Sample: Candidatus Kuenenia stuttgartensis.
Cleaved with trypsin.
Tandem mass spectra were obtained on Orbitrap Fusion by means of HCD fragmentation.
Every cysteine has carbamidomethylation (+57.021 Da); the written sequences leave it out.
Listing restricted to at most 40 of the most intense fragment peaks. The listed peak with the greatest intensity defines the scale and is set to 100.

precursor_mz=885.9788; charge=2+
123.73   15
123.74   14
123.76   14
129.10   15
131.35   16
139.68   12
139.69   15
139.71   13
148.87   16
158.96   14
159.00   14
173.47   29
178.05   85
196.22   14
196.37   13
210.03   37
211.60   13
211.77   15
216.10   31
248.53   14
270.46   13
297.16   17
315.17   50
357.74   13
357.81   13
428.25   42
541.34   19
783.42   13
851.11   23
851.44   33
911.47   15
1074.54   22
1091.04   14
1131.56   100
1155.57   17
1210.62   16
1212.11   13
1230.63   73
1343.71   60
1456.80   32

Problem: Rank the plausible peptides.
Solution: NTVIIVGYQAEHTLGR, probability 0.99

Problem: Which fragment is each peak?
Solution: b(2) at 216.10 | b(3)-H2O at 297.16 | b(3) at 315.17 | b(4) at 428.25 | b(5) at 541.34 | y(7) at 783.42 | y(8) at 911.47 | y(9) at 1074.54 | y(10) at 1131.56 | y(11) at 1230.63 | y(12) at 1343.71 | y(13) at 1456.80

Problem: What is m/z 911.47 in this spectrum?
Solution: That peak, m/z 911.47, is y(8): the last 8 residues (QAEHTLGR), charge 1+.

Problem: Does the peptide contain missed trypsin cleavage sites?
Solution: No missed sites.

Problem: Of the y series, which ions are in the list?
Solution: y7, y8, y9, y10, y11, y12 and y13.

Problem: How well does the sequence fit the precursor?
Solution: theoretical_mz=885.9785; error=+0.3 ppm.